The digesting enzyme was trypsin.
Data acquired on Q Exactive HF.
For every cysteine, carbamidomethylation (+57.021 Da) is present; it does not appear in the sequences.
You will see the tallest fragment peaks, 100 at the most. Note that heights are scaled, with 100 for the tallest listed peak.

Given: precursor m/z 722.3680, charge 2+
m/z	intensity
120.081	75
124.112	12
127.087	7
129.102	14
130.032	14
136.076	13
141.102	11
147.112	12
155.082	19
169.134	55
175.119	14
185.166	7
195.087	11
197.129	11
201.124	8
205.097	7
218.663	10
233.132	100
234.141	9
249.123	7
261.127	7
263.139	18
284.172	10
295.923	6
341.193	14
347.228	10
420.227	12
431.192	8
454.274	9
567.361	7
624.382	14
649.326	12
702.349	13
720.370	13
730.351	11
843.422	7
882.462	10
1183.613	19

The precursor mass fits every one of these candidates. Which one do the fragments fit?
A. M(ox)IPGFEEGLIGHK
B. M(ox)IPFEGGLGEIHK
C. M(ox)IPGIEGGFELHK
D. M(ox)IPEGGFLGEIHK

The answer is A, M(ox)IPGFEEGLIGHK.

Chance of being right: 0.99
Ions assigned: {"120.081": "imm F", "127.087": "internal PG-CO", "129.102": "y_1-H2O", "147.112": "y_1", "155.082": "internal PG", "195.087": "internal GH", "197.129": "b_2-CH4SO", "205.097": "internal GF", "233.132": "a_2", "261.127": "b_2", "284.172": "y_2", "341.193": "y_3", "431.192": "internal PGFE", "454.274": "y_4", "567.361": "y_5", "624.382": "y_6", "882.462": "y_8", "1183.613": "y_11"}